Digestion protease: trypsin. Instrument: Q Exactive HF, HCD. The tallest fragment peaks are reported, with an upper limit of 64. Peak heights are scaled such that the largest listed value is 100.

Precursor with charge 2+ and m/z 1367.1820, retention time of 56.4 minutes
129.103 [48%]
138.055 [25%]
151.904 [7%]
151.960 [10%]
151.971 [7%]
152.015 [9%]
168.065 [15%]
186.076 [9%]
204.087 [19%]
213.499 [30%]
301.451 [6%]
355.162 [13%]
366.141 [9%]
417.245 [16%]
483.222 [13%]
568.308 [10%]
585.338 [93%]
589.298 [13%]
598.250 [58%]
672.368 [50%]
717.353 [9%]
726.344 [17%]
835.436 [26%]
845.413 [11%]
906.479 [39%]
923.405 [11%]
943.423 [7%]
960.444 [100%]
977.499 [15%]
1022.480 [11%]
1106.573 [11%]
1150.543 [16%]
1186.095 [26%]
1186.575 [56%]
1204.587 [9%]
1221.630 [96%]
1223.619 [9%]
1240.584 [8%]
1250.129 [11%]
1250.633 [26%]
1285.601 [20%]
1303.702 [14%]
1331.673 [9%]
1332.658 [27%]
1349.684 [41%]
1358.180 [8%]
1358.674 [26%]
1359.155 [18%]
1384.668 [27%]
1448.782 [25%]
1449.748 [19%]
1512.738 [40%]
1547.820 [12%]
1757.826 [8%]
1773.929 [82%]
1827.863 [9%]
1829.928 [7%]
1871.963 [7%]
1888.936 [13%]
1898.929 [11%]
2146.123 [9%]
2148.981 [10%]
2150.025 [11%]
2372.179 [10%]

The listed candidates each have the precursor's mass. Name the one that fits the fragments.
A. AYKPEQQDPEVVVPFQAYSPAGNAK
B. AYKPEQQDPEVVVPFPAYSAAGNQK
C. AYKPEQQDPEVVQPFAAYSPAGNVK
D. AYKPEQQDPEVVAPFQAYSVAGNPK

Answer: C

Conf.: 0.99
Assignments:
m/z 129.103: y_1-H2O
m/z 355.162: PEQ internal
m/z 417.245: y_4
m/z 483.222: PEQQ internal
m/z 568.308: y_6-NH3
m/z 585.338: y_6
m/z 589.298: b_5
m/z 598.250: PEQQD internal
m/z 672.368: y_7
m/z 717.353: b_6
m/z 835.436: y_8
m/z 845.413: b_7
m/z 906.479: y_9
m/z 943.423: b_8-NH3
m/z 960.444: b_8
m/z 977.499: y_10
m/z 1022.480: b_18-H2O^2+
m/z 1106.573: y_11-H2O
m/z 1150.543: b_21-NH3^2+
m/z 1186.095: y_22^2+
m/z 1204.587: y_12-NH3
m/z 1221.630: y_12
m/z 1250.129: y_23^2+
m/z 1250.633: y_23^2+ 13C
m/z 1285.601: b_11
m/z 1331.673: y_24^2+
m/z 1332.658: y_13-NH3
m/z 1349.684: y_13
m/z 1358.180: parent-H2O^2+
m/z 1358.674: parent-NH3^2+
m/z 1384.668: b_12
m/z 1512.738: b_13
m/z 1547.820: y_15
m/z 1773.929: y_17
m/z 1827.863: b_16
m/z 1888.936: y_18
m/z 1898.929: b_17
m/z 2148.981: b_19